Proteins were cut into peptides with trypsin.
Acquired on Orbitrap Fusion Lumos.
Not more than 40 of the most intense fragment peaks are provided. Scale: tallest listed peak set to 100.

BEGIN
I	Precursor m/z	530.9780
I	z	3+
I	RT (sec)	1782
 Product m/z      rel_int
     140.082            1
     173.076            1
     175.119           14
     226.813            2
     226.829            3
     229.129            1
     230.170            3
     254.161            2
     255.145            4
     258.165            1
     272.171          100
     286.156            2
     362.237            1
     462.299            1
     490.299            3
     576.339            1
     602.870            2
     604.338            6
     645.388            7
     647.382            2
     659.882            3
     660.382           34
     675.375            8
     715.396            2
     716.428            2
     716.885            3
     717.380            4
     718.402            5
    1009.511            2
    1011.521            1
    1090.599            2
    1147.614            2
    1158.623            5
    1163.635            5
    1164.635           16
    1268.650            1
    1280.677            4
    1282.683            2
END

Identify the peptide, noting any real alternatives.
[+304.2071]-GQNAPK[+304.2071]DPR
Confidence in the match: confident

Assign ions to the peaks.
175.119,y1
254.161,y2-H2O
255.145,y2-NH3
272.171,y2
362.237,b1
462.299,a2
490.299,b2
576.339,a3
602.870,b6 2+
604.338,b3
645.388,internal PK[+304.2071]D
647.382,a4
660.382,b7 2+
675.375,b4
716.428,internal APK[+304.2071]D